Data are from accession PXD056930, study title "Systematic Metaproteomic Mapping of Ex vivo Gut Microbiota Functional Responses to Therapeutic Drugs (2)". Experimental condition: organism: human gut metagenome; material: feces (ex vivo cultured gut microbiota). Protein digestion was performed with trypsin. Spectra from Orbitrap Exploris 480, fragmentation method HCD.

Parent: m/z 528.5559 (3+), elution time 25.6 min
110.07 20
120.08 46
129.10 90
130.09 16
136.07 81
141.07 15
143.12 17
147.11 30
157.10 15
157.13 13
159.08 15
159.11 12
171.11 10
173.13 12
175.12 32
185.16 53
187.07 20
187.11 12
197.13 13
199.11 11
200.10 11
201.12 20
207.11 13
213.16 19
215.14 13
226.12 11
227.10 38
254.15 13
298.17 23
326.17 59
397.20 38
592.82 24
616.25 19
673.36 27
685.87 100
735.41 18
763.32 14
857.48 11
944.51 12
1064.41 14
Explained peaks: y1 +R 175.12 | y5 616.25 | y6 +F 763.32 | y9 +DDA 1064.41 | b2 +AD 187.07 | a2 159.08 | Imm-H 110.07 | Imm-F 120.08 | Imm-Y 136.07
Match: ADAYVDDAFGSC(+57.02)HR (80%)
Observed mass: 1582.646 Da